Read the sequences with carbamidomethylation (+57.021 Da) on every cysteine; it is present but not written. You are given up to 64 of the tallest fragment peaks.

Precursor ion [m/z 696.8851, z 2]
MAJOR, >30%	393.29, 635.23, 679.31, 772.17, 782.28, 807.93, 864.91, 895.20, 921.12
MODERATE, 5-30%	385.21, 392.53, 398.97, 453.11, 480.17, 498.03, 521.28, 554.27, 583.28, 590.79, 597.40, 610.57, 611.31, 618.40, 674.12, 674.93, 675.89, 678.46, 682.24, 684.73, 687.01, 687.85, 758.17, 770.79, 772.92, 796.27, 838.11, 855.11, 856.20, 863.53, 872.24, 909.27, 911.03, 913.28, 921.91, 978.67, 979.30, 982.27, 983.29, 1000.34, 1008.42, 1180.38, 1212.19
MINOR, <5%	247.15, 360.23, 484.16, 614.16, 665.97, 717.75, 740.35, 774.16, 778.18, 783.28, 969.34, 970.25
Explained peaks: y3 +PDR[Label:13C(6)] at 393.29, y4 +Q at 521.28, y5 +N at 635.23, y6 +F at 782.28, y7 +I at 895.20, y8 +L at 1008.42, y10 +GD at 1180.38, y10²⁺ at 590.79, b4 at 385.21, b5 +L at 498.03, b6 +I at 611.31, b7 +F at 758.17, b8 +N at 872.24, b9 +Q at 1000.34, b5-H2O at 480.17, b7-H2O at 740.35, b9-H2O at 982.27, b9-NH3 at 983.29, a6 at 583.28, precursor-H2O²⁺ at 687.85, y6+i at 783.28
Top candidate: VLGDLIFNQPDR[Label:13C(6)]
P(correct): 0.99
PTMs: a heavy SILAC label on R12
Calculated monoisotopic mass: 1391.7504 Da
Error: +3.7 ppm
Matched intensity: 45%
Taxon: Mus musculus
Neutral mass: 1391.756 Da
Order taken from the database: V1-L2, G3-D4, P10-R12

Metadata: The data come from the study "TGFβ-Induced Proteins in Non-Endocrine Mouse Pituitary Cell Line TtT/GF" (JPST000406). Material from Mus musculus was analysed. Sample conditions: strain: TtT/GF; material: cultured cells; silac mix: vehicle (light) and TGFβ (heavy); fraction: fraction 2. The proteins had been digested by trypsin. The experiment used LTQ Orbitrap as its mass spectrometer. MS2 resolution: low (0.5 m/z tolerance).